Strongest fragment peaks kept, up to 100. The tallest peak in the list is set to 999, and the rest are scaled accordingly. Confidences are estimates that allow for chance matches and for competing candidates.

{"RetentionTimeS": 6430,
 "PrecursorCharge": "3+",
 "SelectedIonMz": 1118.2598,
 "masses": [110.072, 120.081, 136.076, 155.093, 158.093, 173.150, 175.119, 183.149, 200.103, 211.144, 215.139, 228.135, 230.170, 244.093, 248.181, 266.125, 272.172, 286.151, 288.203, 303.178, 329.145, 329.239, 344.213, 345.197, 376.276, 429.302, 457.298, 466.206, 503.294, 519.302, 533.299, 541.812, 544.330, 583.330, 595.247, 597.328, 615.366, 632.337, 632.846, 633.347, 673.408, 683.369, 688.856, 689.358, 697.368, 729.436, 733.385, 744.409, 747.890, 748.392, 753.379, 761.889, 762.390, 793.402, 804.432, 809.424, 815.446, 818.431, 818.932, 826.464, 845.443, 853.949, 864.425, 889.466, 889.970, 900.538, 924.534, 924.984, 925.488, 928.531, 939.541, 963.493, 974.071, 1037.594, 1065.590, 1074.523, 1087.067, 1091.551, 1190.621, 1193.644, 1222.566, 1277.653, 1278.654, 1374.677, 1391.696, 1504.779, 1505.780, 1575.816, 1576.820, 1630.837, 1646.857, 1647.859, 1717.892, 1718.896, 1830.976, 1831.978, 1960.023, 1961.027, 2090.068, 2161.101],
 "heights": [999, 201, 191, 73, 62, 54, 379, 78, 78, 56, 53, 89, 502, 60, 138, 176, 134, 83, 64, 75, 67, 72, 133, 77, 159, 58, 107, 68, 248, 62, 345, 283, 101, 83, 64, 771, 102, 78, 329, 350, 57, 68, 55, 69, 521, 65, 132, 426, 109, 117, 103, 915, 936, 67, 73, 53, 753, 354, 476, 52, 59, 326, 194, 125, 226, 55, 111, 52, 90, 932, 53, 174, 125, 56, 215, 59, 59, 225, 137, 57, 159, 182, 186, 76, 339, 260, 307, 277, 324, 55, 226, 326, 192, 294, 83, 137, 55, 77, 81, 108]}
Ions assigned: 175.119 [y1] | 303.178 [y2] | 503.294 [y4] | 632.337 [y5] | 733.385 [y6] | 864.425 [y7] | 963.493 [y8] | 1091.551 [y9] | 1190.621 [y10] | 1277.653 [y11] | 1391.696 [y12] | 1504.779 [y13] | 1575.816 [y14] | 1646.857 [y15] | 1717.892 [y16] | 1830.976 [y17] | 1960.023 [y18] | 344.213 [b1] | 457.298 [b2] | 544.330 [b3] | 615.366 [b4] | 744.409 [b5] | 815.446 [b6] | 928.531 [b7] | 1065.590 [b8] | 533.299 [b8(2+)] | 1193.644 [b9] | 597.328 [b9(2+)] | 632.846 [b10(2+)] | 697.368 [b11(2+)] | 761.889 [b12(2+)] | 818.431 [b13(2+)] | 853.949 [b14(2+)] | 889.466 [b15(2+)] | 924.984 [b16(2+)] | 158.093 [y1-NH3] | 286.151 [y2-NH3] | 1074.523 [y9-NH3] | 1374.677 [y12-NH3] | 688.856 [b11-NH3(2+)] | 753.379 [b12-NH3(2+)] | 809.424 [b13-H2O(2+)] | 845.443 [b14-NH3(2+)] | 429.302 [a2] | 900.538 [a7] | 1037.594 [a8] | 200.103 [int QA] | 228.135 [int LN] | 266.125 [int HQ] | 329.145 [int QAE] | 466.206 [int HQAE] | 110.072 [immonium H] | 230.170 [cleaved tag] | 633.347 [b10(2+) M+1] | 689.358 [b11-NH3(2+) M+1] | 762.390 [b12(2+) M+1] | 818.932 [b13(2+) M+1] | 889.970 [b15(2+) M+1] | 925.488 [b16(2+) M+1] | 1278.654 [y11 M+1] | 1505.780 [y13 M+1] | 1576.820 [y14 M+1] | 1647.859 [y15 M+1] | 1718.896 [y16 M+1] | 1831.978 [y17 M+1] | 1961.027 [y18 M+1]
Candidate: [TMT6plex]-NLSAEALHQAEELAAALNSVQVMTESIQR (0.90)
Mods: a TMT 6/10/11-plex tag on the N-terminus; Theoretical neutral mass: 3351.7296 Da; Precursor neutral mass: 3351.758 Da

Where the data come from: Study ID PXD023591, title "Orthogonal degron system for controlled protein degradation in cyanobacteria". organism=Synechococcus elongatus PCC 7942 = FACHB-805. The sample: strain: PCC 7942; method: TMT labelling, nanoLC-MS/MS Q Exactive HF-X, HCD DDA; mixed conditions: uninduced, 2 h induced, 4 h induced degron system (3 replicates each). Cleaved with trypsin.